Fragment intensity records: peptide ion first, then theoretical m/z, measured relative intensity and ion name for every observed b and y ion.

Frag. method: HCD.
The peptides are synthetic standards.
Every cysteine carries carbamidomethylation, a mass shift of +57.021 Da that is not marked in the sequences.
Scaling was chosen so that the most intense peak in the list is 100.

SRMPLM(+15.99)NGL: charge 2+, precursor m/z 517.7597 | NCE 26
132.102, 22 (y1)
189.123, 36 (y2)
244.140, 28 (b2)
293.163, 3 (b5^2)
303.166, 24 (y3)
366.680, 45 (b6^2)
375.181, 52 (b3)
423.702, 17 (b7^2)
450.202, 13 (y4)
452.212, 84 (b8^2)
472.234, 7 (b4)
585.318, 95 (b5)
660.339, 21 (y6)
732.353, 100 (b6)
791.379, 18 (y7)
846.396, 40 (b7)
903.418, 39 (b8)

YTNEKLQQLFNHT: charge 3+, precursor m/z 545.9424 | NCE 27
120.066, 2 (y1)
129.066, 1 (y2^2)
257.124, 12 (y2)
259.622, 1 (y4^2)
265.118, 36 (b2)
316.164, 2 (y5^2)
371.167, 9 (y3)
375.195, 1 (b6^2)
379.161, 2 (b3)
380.193, 1 (y6^2)
439.224, 2 (b7^2)
444.222, 1 (y7^2)
500.764, 1 (y8^2)
503.254, 5 (b8^2)
508.204, 2 (b4)
518.236, 24 (y4)
559.796, 1 (b9^2)
564.812, 12 (y9^2)
629.333, 13 (y10^2)
631.320, 17 (y5)
633.330, 1 (b10^2)
686.354, 100 (y11^2)
736.878, 68 (y12^2)
749.383, 2 (b6)
759.378, 9 (y6)
877.441, 3 (b7)
887.437, 5 (y7)
1000.521, 7 (y8)
1005.500, 2 (b8)
1118.584, 1 (b9)
1128.616, 2 (y9)

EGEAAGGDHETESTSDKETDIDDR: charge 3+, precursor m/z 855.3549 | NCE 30
175.119, 37 (y1)
187.071, 19 (b2)
290.146, 100 (y2)
316.114, 32 (b3)
387.151, 13 (b4)
405.173, 8 (y3)
458.188, 11 (b5)
496.238, 19 (y8^2)
515.210, 2 (b6)
518.257, 30 (y4)
553.752, 7 (y9^2)
597.268, 7 (y10^2)
633.284, 13 (y5)
647.792, 6 (y11^2)
687.258, 4 (b8)
691.307, 17 (y12^2)
734.332, 36 (y6)
755.829, 4 (y13^2)
806.353, 15 (y14^2)
824.317, 4 (b9)
851.345, 5 (b17^2)
863.374, 41 (y7)
870.874, 11 (y15^2)
915.867, 7 (b18^2)
939.403, 25 (y16^2)
953.360, 4 (b10)
966.391, 3 (b19^2)
991.469, 14 (y8)
996.917, 8 (y17^2)
1023.904, 9 (b20^2)
1025.428, 21 (y18^2)
1053.938, 95 (y19^2)
1080.446, 10 (b21^2)
1089.457, 62 (y20^2)
1106.496, 9 (y9)
1124.975, 21 (y21^2)
1137.959, 19 (b22^2)
1183.450, 5 (b12)
1189.497, 5 (y22^2)
1193.528, 10 (y10)
1195.473, 4 (b23^2)
1294.576, 6 (y11)
1381.608, 6 (y12)
1573.589, 5 (b16)
1611.698, 3 (y14)

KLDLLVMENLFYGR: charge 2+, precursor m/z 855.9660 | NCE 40
175.119, 62 (y1)
232.140, 15 (y2)
242.186, 16 (b2)
357.213, 21 (b3)
395.204, 15 (y3)
470.297, 6 (b4)
542.272, 24 (y4)
583.381, 11 (b5)
655.356, 18 (y5)
769.399, 45 (y6)
898.442, 28 (y7)
1029.482, 81 (y8)
1128.551, 100 (y9)
1241.635, 61 (y10)
1354.719, 27 (y11)
1469.746, 37 (y12)
1582.830, 17 (y13)

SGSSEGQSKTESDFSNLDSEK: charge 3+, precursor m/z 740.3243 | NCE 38
145.061, 72 (b2)
147.113, 58 (y1)
232.093, 38 (b3)
276.155, 25 (y2)
319.125, 8 (b4)
353.174, 4 (y6^2)
363.187, 100 (y3)
448.167, 5 (b5)
478.214, 89 (y4)
591.298, 50 (y5)
633.247, 4 (b7)
705.341, 49 (y6)
750.347, 9 (y13^2)
792.373, 77 (y7)
793.863, 6 (y14^2)
886.403, 11 (y16^2)
939.442, 46 (y8)
949.422, 5 (b10)
994.440, 4 (y18^2)
1054.469, 17 (y9)
1078.465, 5 (b11)
1141.501, 34 (y10)
1270.543, 18 (y11)
1280.524, 4 (b13)
1371.591, 39 (y12)
1499.686, 5 (y13)

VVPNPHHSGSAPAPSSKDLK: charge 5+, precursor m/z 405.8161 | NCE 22
147.113, 12 (y1)
199.144, 71 (b2)
258.817, 3 (y7^3)
260.197, 100 (y2)
314.847, 53 (y9^3)
361.849, 5 (b11^3)
387.721, 90 (y7^2)
394.200, 3 (b12^3)
423.240, 8 (y8^2)
461.241, 6 (y14^3)
471.766, 92 (y9^2)
479.241, 4 (b15^3)
506.752, 14 (b10^2)
506.927, 10 (y15^3)
539.278, 61 (y16^3)
542.270, 19 (b11^2)
550.801, 3 (y11^2)
577.292, 14 (y17^3)
579.312, 6 (y12^2)
590.351, 8 (y5)
609.643, 9 (y18^3)
622.828, 11 (y13^2)
677.383, 21 (y6)
774.436, 59 (y7)
845.473, 6 (y8)

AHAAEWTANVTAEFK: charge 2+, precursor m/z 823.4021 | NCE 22
147.113, 9 (y1)
209.103, 99 (b2)
280.140, 61 (b3)
294.181, 25 (y2)
351.178, 41 (b4)
423.224, 10 (y3)
480.220, 62 (b5)
494.261, 14 (y4)
595.309, 20 (y5)
666.299, 41 (b6)
676.815, 6 (b13^2)
694.377, 7 (y6)
719.354, 4 (y13^2)
750.349, 7 (b14^2)
767.347, 19 (b7)
787.884, 28 (y14^2)
808.420, 18 (y7)
838.384, 13 (b8)
879.457, 30 (y8)
952.427, 7 (b9)
980.505, 58 (y9)
1051.496, 18 (b10)
1166.584, 73 (y10)
1223.580, 7 (b12)
1295.627, 44 (y11)
1352.623, 22 (b13)
1366.664, 58 (y12)
1437.701, 100 (y13)
1499.691, 10 (b14)

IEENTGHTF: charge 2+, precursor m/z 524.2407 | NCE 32
166.086, 13 (y1)
243.134, 100 (b2)
267.134, 8 (y2)
372.177, 9 (b3)
404.193, 32 (y3)
461.214, 28 (y4)
562.262, 23 (y5)
676.305, 32 (y6)
805.348, 91 (y7)
934.390, 82 (y8)

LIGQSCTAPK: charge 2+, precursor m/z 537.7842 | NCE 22
147.113, 1 (y1)
227.175, 61 (b2)
244.166, 13 (y2)
284.197, 5 (b3)
315.203, 3 (y3)
396.189, 1 (y7^2)
412.255, 5 (b4)
416.250, 1 (y4)
424.700, 9 (y8^2)
481.242, 18 (y9^2)
499.287, 1 (b5)
576.281, 3 (y5)
659.318, 1 (b6)
663.313, 14 (y6)
760.366, 1 (b7)
791.372, 4 (y7)
831.403, 5 (b8)
848.393, 100 (y8)
928.456, 1 (b9)
961.477, 3 (y9)

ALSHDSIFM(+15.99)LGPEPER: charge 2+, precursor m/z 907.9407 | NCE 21
175.119, 20 (y1)
401.214, 45 (y3)
409.219, 17 (b4)
524.246, 41 (b5)
611.278, 13 (b6)
627.310, 16 (y5)
684.331, 61 (y6)
724.362, 53 (b7)
772.364, 56 (y13^2)
797.415, 19 (y7)
815.880, 100 (y14^2)
871.431, 16 (b8)
872.422, 13 (y15^2)
944.451, 17 (y8)
1018.466, 18 (b9)
1091.519, 60 (y9)
1131.550, 24 (b10)
1188.572, 11 (b11)
1291.635, 45 (y11)
1406.662, 19 (y12)
1414.667, 24 (b13)

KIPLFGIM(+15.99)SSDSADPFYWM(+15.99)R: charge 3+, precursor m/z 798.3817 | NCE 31
175.119, 13 (y1)
242.186, 27 (b2)
322.154, 9 (y2)
452.323, 9 (b4)
458.213, 71 (y6^2)
508.234, 37 (y3)
515.726, 4 (y7^2)
599.392, 10 (b5)
656.413, 3 (b6)
671.297, 47 (y4)
769.497, 14 (b7)
818.365, 26 (y5)
915.418, 100 (y6)
1030.445, 23 (y7)
1101.482, 8 (y8)
1205.623, 7 (b11)
1478.720, 4 (b14)

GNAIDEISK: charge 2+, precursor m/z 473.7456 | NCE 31
147.113, 9 (y1)
172.072, 53 (b2)
234.145, 24 (y2)
243.109, 32 (b3)
347.229, 10 (y3)
352.695, 2 (y6^2)
356.193, 2 (b4)
388.213, 1 (y7^2)
476.271, 11 (y4)
591.298, 100 (y5)
704.383, 43 (y6)
775.420, 41 (y7)